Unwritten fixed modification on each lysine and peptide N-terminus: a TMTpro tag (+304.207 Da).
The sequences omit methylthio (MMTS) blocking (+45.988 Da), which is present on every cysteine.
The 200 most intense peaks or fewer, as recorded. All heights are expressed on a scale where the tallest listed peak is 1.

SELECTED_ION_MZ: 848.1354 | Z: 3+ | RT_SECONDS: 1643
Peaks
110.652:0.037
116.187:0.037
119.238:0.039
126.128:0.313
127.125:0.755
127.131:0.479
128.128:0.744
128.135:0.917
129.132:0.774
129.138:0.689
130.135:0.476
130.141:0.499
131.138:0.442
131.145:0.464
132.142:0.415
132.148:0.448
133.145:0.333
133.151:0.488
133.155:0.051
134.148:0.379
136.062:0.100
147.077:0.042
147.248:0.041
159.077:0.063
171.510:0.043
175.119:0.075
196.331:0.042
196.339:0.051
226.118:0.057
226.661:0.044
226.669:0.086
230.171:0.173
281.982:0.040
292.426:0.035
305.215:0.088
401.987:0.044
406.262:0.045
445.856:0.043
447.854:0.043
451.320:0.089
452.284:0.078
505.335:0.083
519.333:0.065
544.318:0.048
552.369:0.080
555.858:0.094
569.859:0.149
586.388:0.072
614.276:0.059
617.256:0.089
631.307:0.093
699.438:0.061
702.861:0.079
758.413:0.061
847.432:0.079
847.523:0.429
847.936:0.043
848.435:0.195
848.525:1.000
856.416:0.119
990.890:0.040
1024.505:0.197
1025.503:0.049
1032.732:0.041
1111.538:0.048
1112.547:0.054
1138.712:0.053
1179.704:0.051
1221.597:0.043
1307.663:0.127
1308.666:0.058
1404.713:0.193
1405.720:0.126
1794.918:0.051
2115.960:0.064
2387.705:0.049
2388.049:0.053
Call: AKTQTPPVSPAPQPTEER
Estimated probability: 90%
Also possible: none found
Modifications: only the fixed ones
Monoisotopic mass: 2541.4048 Da
Explained intensity: 72%
Bond coverage: 8 of 17
From protein: Src substrate cortactin (CTTN, Q14247)
Position in protein: 397-414
Organism: Homo sapiens
Measured neutral mass: 2541.384 Da
Explained peaks: reporter ion 126.128; reporter ion 127.125; reporter ion 127.131; reporter ion 128.128; reporter ion 128.135; reporter ion 129.132; reporter ion 129.138; reporter ion 130.135; reporter ion 130.141; reporter ion 131.138; reporter ion 131.145; reporter ion 132.142; reporter ion 132.148; reporter ion 133.145; reporter ion 133.151; reporter ion 133.155; reporter ion 134.148; y1 175.119; whole tag 305.215; b4^2 519.333; b5^2 569.859; y5-17 614.276; y5 631.307; y13^2 702.861; y7 856.416; y9 1024.505; y9 iso1 1025.503; y10 1111.538; y10 iso1 1112.547; b5 1138.712; y12 1307.663; y12 iso1 1308.666; y13 1404.713; y13 iso1 1405.720

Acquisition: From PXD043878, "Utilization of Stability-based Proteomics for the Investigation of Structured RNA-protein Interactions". Sampled organism(s): Homo sapiens. The sample: strain: LNCaP; material: nuclear lysate. Peptides were generated by digestion with trypsin. Recorded with HCD fragmentation (instrument: Orbitrap Exploris 480).